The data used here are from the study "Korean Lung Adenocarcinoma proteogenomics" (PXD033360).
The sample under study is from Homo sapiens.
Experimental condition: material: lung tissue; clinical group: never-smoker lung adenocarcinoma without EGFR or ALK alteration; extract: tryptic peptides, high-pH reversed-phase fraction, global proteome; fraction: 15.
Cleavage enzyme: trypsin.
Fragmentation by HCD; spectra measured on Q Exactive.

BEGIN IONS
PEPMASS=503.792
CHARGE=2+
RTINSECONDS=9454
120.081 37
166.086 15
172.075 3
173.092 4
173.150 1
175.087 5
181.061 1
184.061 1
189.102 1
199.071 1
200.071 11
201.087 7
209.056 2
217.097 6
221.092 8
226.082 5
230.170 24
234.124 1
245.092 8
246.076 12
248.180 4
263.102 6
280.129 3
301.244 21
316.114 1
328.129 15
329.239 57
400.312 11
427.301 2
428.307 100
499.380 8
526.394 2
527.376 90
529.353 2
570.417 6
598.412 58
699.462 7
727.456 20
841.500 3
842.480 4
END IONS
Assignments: y1+ = 166.086, y2+ = 280.129, b1+ = 329.239, b2+ = 428.307, b3+ = 527.376, b4+ = 598.412, b5+ = 727.456, b6+ = 841.500, y2-NH3+ = 263.102, a1+ = 301.244, a2+ = 400.312, a3+ = 499.380, a4+ = 570.417, a5+ = 699.462, internal-AE-CO = 173.092, internal-AE = 201.087, imm(F) = 120.081, intact tag = 230.170
Proposed peptide: [+229.1629]-VVVAENF (confidence 0.98)
PTMs: a TMT 6/10/11-plex tag on the N-terminus
Share of listed intensity explained: 83%
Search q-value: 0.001
Species: Homo sapiens
Termini: one end was not made by the enzyme
Order not shown by the fragments: none